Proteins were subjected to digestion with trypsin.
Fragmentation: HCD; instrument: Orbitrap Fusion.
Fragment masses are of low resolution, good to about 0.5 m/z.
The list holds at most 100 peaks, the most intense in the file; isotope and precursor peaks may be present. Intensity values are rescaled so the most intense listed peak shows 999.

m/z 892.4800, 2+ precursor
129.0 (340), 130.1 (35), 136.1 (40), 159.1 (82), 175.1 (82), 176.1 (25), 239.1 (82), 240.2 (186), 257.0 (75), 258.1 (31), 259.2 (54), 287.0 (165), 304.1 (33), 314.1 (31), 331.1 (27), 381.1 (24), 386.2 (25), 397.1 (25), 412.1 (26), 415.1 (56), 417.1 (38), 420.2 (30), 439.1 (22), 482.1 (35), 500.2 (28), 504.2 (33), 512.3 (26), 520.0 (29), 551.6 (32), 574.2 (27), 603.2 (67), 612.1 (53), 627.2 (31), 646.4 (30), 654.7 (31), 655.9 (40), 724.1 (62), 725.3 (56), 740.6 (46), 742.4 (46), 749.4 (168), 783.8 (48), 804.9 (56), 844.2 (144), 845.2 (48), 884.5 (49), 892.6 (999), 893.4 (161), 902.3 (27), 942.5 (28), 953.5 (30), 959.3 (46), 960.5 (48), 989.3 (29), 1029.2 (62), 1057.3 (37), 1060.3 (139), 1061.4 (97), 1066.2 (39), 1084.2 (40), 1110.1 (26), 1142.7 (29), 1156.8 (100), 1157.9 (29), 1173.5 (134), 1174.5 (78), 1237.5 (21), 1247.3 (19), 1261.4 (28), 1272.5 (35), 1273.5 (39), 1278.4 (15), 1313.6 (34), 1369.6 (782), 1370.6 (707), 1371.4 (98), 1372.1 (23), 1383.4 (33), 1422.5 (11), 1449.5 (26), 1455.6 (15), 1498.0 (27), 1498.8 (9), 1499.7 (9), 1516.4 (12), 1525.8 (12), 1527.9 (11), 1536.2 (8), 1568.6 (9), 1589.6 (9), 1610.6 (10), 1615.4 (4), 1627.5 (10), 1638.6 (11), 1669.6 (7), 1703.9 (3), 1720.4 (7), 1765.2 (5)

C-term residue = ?
R (arginine).

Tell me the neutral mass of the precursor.
The value is 1782.945 Da, the product of (m/z − 1.00728) and 2.

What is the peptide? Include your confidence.
TGQKPVLTDVQAELER (confidence 0.99)

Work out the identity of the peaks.
b2 (159.1); y1 (175.1); a3 (259.2); b3 (287.0); y2 (304.1); b4-H2O (397.1); b4 (415.1); y3 (417.1); b5 (512.3); b7 (724.1); y13++ (749.4); y7 (844.2); y7 13C (845.2); y8-NH3 (942.5); y8 (959.3); y9 (1060.3); y9 13C (1061.4); y10 (1173.5); y10 13C (1174.5); y11 (1272.5); y12 (1369.6); y12 13C (1370.6)

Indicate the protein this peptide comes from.
Dynein light intermediate chain (dync1li1.S, Q9DDL0), residues 471 to 486 (shared; other genes: 2).